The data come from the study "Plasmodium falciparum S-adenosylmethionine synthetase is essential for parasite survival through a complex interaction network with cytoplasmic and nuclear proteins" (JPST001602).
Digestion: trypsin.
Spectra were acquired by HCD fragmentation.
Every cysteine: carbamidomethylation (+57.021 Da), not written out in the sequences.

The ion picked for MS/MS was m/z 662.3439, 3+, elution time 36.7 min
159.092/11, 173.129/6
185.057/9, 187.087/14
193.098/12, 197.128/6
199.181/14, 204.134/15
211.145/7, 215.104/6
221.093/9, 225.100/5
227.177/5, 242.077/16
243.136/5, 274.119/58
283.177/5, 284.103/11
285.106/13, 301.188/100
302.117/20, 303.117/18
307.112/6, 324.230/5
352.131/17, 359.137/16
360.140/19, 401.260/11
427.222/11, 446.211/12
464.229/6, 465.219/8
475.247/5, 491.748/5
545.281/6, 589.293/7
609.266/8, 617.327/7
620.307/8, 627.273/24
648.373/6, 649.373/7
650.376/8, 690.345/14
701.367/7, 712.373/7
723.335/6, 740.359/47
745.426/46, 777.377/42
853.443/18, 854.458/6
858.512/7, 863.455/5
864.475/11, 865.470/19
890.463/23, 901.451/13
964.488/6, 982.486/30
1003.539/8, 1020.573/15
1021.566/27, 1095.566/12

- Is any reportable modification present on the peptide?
  No, nothing to report.

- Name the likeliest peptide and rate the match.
  HSISSDLIELISTNEQAK
Probability: 99%
Not ruled out: none

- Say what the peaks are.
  {"225.100": "b2", "427.222": "b8++", "475.247": "y4", "491.748": "b9++", "589.293": "y5", "609.266": "b6-H2O", "627.273": "b6", "690.345": "y6", "740.359": "b7", "777.377": "y7", "853.443": "b8", "890.463": "y8", "964.488": "b9-H2O", "982.486": "b9", "1003.539": "y9", "1095.566": "b10"}

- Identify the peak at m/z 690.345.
  The peak at m/z 690.345 is y6: the last 6 residues (TNEQAK), charge 1+.